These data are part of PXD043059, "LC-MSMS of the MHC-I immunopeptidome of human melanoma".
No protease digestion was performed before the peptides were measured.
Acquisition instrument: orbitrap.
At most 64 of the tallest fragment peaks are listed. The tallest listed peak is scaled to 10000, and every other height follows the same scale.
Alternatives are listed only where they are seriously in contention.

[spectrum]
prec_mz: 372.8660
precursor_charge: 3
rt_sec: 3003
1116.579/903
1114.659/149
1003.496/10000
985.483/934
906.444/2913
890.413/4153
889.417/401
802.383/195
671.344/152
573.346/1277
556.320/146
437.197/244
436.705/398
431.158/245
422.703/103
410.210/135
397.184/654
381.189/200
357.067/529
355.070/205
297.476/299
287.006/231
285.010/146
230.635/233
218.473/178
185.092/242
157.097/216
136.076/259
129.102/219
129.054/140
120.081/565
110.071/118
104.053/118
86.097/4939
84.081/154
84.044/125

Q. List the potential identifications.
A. IPSMDRREL, probability 0.99

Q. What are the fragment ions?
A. 84.044 (imm(E-H2O)), 86.097 (imm(L/I)), 104.053 (imm(M)), 157.097 (int. PS-CO), 185.092 (int. PS), 410.210 (y6^2), 431.158 (int. PSMD), 556.320 (y4-NH3), 573.346 (y4), 671.344 (y5-NH3), 802.383 (y6-NH3), 889.417 (y7-NH3), 906.444 (y7), 985.483 (b8), 1003.496 (y8), 1116.579 (precursor)